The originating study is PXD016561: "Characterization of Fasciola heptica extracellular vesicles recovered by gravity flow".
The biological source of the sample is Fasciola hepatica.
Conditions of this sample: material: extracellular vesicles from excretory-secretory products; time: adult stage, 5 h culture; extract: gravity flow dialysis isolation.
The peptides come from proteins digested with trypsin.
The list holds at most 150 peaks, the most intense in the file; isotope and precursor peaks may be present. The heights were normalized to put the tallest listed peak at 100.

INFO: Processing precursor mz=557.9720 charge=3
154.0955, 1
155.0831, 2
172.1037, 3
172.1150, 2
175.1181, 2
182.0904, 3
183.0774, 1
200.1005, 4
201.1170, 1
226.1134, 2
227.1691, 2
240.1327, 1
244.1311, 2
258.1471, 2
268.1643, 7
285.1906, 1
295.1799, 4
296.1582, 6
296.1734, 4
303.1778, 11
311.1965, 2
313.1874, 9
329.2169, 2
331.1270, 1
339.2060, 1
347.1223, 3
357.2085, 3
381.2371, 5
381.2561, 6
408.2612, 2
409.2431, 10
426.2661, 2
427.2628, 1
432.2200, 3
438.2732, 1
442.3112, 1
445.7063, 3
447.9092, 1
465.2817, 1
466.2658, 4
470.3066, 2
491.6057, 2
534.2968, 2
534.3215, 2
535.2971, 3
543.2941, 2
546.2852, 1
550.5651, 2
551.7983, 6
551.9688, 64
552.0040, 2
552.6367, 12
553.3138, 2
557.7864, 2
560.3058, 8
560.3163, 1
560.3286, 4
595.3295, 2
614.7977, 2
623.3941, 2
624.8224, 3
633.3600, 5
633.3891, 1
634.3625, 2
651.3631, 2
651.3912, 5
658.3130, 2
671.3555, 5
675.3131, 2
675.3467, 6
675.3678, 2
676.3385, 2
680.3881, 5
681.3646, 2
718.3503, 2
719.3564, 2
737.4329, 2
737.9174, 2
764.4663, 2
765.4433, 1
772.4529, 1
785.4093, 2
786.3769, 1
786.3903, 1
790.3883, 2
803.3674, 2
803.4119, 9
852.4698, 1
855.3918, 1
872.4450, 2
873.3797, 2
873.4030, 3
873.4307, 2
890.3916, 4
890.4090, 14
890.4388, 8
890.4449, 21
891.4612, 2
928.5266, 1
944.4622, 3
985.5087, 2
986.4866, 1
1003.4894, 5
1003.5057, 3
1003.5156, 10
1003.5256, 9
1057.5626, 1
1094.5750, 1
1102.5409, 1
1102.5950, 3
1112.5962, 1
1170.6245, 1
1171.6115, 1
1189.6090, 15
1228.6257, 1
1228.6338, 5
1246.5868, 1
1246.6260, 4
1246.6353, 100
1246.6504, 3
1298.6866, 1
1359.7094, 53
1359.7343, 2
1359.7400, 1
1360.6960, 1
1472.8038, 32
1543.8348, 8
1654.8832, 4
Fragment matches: 175.1181 [y1], 182.0904 [b2-18], 183.0774 [b2-17], 200.1005 [b2], 240.1327 [int. KE-18], 244.1311 [int. DK], 258.1471 [int. KE], 285.1906 [a3], 295.1799 [b3-18], 296.1582 [b3-17], 303.1778 [y2], 313.1874 [b3], 331.1270 [int. SQD], 408.2612 [b4-18], 409.2431 [b4-17], 426.2661 [b4], 432.2200 [y3], 465.2817 [b5-18], 466.2658 [b5-17], 491.6057 [y13^3], 543.2941 [y4-17], 551.7983 [y9^2], 551.9688 [p-18^3], 560.3163 [y4], 651.3912 [b7-18], 658.3130 [y5-17], 671.3555 [y12-18^2], 675.3467 [y5], 764.4663 [b8-18], 765.4433 [b8-17], 786.3769 [y6-17], 803.4119 [y6], 852.4698 [b9-17], 873.4030 [y7-17], 890.4388 [y7], 985.5087 [y8-18], 986.4866 [y8-17], 1003.5156 [y8], 1094.5750 [b11-18], 1102.5950 [y9], 1112.5962 [b11], 1171.6115 [y10-18], 1189.6090 [y10], 1228.6338 [y11-18], 1246.6353 [y11], 1359.7343 [y12], 1472.8038 [y13], 1543.8348 [y14]
Likeliest peptide: QAILGSVLSQDKEQR
Confidence: very high, 99%
Other candidates: none
Chemical formula: C70H122N22O25
Calculated monoisotopic mass: 1670.8951 Da
Protein match: Myoferlin (D915_000973, A0A4E0RXP6)
Position in protein: 525-539
Protein's organism: Fasciola hepatica
Measured neutral mass: 1670.894 Da